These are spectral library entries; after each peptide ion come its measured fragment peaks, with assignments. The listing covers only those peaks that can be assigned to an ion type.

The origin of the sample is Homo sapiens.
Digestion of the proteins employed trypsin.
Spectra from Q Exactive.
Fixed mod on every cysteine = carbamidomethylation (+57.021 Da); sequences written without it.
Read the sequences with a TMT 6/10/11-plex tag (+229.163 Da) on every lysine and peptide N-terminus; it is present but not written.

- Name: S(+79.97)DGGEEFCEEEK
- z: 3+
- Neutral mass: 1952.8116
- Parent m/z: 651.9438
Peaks
120.080 : 100% [F immonium]
133.043 : 29% [C(cam) immonium]
230.169 : 56% [tag ion]
290.080 : 9% [int CE]
376.274 : 52% [y1+]
487.305 : 11% [y2-H2O+]
505.317 : 39% [y2+]
512.194 : 10% [b2+]
528.260 : 10% [b4-H3PO4+]
626.235 : 10% [b4+]
634.360 : 27% [y3+]
657.301 : 15% [b5-H3PO4+]
745.392 : 7% [y4-H2O+]
755.279 : 22% [b5+]
763.399 : 21% [y4+]
786.343 : 21% [b6-H3PO4+]
884.318 : 29% [b6+]
905.418 : 7% [y5-H2O+]
923.429 : 10% [y5+]
//
Probability: 0.99

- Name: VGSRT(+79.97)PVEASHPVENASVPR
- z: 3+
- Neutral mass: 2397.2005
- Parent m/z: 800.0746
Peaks
110.071 : 99% [H immonium]
112.086 : 14% [R-NH3 immonium]
158.092 : 15% [y1-NH3+]
169.133 : 42% [int PV-CO]
175.119 : 26% [y1+]
197.128 : 16% [int PV]
230.169 : 70% [tag ion]
255.144 : 25% [y2-NH3+]
272.171 : 25% [y2+]
315.200 : 19% [b4++]
326.170 : 13% [int PVE]
356.718 : 43% [b5-H3PO4++]
405.705 : 19% [b5++]
519.299 : 13% [b8-H3PO4++]
598.334 : 14% [b10-H3PO4++]
643.352 : 22% [y6+]
666.863 : 12% [b11-H3PO4++]
712.424 : 20% [b5-H3PO4+]
767.416 : 12% [parent-H3PO4+++]
767.746 : 23% [parent-H3PO4+++ iso1]
772.391 : 30% [y7+]
871.459 : 23% [y8+]
968.512 : 100% [y9+]
1588.800 : 12% [y15+]
//
Probability: 0.98